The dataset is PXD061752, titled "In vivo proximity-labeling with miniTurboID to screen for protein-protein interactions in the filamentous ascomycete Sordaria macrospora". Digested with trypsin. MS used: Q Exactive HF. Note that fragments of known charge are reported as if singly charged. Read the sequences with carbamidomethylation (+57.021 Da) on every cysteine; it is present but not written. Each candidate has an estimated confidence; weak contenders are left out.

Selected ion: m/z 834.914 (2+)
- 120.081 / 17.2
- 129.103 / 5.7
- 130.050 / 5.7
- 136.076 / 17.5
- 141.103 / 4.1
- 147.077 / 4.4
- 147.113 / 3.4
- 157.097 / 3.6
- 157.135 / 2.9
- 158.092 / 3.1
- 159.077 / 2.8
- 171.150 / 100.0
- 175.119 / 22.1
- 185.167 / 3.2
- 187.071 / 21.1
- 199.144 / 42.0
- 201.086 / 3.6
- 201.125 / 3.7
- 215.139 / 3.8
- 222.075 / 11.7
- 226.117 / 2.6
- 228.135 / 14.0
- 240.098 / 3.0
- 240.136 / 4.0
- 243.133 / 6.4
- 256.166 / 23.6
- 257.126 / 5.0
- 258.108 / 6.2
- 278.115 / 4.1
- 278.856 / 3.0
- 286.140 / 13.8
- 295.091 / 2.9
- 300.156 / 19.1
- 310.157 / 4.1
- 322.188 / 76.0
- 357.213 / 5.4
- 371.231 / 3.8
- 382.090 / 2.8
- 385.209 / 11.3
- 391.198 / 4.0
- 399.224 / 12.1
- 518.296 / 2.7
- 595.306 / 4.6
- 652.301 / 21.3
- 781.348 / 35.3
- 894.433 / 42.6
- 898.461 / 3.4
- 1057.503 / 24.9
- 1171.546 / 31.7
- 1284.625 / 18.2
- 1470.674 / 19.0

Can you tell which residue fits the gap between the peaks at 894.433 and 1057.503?
The residue mass of tyrosine (Y) is 163.063, which matches the gap of 163.070.

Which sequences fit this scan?
VVGELNYIETNDFR
ID confidence: high
Lower-ranked matches: -

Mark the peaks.
120.081: imm F
129.103: internal-VG-28
136.076: imm Y
157.097: internal-VG
158.092: y1-17
159.077: internal-GE-28
171.150: a2
175.119: y1
187.071: internal-GE
199.144: b2
215.139: internal-EL-28
228.135: internal-LN
243.133: internal-EL
256.166: b3
278.115: internal-NY
286.140: internal-VGE
300.156: internal-GEL
322.188: y2
357.213: a4
385.209: b4
391.198: internal-LNY
399.224: internal-VGEL
595.306: b6-17
652.301: y5
781.348: y6
894.433: y7
1057.503: y8
1171.546: y9
1284.625: y10